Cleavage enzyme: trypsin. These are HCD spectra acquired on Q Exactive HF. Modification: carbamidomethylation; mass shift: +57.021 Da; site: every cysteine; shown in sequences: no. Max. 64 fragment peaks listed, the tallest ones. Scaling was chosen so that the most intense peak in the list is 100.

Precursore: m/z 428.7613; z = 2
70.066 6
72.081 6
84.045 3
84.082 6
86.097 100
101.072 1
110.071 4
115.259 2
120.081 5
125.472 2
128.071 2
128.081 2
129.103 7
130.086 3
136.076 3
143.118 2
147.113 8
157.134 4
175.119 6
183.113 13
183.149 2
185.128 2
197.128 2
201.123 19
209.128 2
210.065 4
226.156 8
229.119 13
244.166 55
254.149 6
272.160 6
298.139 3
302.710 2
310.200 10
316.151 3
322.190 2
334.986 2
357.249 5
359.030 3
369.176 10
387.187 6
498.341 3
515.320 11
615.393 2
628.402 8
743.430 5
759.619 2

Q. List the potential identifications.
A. LDISALPK, probability 98%

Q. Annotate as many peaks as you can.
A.
86.097  immonium L/I
244.166  y2
201.123  a2
229.119  b2
515.320  y5
226.156  y2-H2O
628.402  y6
147.113  y1
129.103  y1-H2O
272.160  int ISA
387.187  int DISA
254.149  int ISA-H2O
84.082  immonium K-NH3
70.066  immonium P
743.430  y7
357.249  y3
157.134  int AL-CO
130.086  y1-NH3
298.139  int DIS-H2O
316.151  int DIS
185.128  int AL

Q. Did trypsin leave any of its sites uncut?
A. No, none.

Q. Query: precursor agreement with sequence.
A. The deviation from the calculated m/z of 428.7606 is +1.7 ppm.

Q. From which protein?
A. Galectin (lec-5, G5EFI4, Caenorhabditis elegans), residues 198 to 205.